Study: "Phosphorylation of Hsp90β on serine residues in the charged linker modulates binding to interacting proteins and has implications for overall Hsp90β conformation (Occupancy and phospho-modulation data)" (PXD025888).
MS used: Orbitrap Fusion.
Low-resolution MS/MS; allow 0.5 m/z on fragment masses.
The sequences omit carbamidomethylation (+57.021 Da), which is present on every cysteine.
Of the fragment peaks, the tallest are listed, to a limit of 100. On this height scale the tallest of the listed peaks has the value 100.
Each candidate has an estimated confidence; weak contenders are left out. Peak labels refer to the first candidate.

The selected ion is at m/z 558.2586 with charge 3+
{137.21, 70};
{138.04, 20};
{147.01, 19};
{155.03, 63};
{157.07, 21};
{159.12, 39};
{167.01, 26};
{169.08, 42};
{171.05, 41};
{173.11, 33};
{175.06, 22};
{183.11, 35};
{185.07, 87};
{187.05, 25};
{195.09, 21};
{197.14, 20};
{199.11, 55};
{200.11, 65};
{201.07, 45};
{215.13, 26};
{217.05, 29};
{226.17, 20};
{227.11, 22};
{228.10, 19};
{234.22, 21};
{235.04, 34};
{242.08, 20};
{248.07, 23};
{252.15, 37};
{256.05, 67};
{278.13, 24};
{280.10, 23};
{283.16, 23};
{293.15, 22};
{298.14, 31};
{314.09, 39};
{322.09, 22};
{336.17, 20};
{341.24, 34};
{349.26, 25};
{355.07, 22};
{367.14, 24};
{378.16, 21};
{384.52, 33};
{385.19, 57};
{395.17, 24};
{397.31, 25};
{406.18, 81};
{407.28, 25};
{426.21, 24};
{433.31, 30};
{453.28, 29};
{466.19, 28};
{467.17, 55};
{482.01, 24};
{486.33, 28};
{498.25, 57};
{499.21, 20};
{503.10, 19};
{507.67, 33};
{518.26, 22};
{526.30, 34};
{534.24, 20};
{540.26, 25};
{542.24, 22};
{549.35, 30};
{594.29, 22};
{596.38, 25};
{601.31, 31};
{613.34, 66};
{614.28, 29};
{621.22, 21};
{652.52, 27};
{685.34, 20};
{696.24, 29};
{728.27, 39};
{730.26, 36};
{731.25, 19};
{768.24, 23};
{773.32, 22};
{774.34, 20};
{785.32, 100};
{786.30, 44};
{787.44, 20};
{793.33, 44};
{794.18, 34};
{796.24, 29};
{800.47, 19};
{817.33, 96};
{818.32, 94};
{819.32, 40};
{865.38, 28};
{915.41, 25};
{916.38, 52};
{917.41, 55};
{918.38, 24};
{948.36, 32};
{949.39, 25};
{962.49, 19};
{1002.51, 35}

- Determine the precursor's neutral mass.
  It is 1671.754 Da, since (m/z − 1.00728) × 3 gives that value.

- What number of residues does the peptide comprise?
  It has 14 residues.

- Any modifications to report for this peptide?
  Yes, this peptide has a heavy SILAC label on K4 and a heavy SILAC label on R14.

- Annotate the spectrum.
  185.07 -> y1, 200.11 -> a2, 256.05 -> y2, 367.14 -> y3-H2O, 385.19 -> y3, 498.25 -> y4, 499.21 -> y4 M+1, 540.26 -> y9++, 594.29 -> b5, 613.34 -> y5, 614.28 -> y5 M+1, 728.27 -> y6, 785.32 -> y7, 786.30 -> y7 M+1, 948.36 -> y8

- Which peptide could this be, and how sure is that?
  NLDK(+8.01)DMYGDDLEAR(+10.01) 99%

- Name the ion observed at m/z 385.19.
  m/z 385.19: y3, the last 3 residues (EAR), charge 1+.

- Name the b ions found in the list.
  b5.

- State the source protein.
  SNW domain-containing protein 1 (SNW1, Q13573), residues 453 to 466.

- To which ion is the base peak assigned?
  m/z 785.32 corresponds to y7, i.e. the last 7 residues (GDDLEAR), charge 1+.